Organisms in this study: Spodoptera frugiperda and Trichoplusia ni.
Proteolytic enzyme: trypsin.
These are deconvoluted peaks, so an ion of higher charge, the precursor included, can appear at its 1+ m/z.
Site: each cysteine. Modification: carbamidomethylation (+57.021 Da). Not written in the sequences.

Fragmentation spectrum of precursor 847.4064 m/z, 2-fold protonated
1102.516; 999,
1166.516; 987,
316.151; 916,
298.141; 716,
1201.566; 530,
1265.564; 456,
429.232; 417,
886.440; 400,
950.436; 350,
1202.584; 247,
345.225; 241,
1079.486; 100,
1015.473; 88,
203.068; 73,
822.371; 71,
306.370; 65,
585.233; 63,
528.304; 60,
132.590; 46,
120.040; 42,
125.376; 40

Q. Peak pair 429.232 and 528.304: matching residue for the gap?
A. gap=99.072; residue=valine (V); residue mass=99.068

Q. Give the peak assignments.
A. y(3) +IGR 345.225, y(7) 822.371, y(9) +GA 950.436, y(10) +E 1079.486, y(11) +S 1166.516, y(12) +V 1265.564, b(2) +DS 203.068, b(3) +I 316.151, b(4) +I 429.232, b(5) +V 528.304, y(9)-CH4SO 886.440, y(11)-CH4SO 1102.516, b(3)-H2O 298.141

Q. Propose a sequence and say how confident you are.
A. DSIIVSEGANTM(+15.99)DIGR
Assignment confidence: secure, 99%

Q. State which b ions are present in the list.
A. b2, b3, b4 and b5.

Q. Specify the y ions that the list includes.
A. y3, y7, y9, y10, y11 and y12.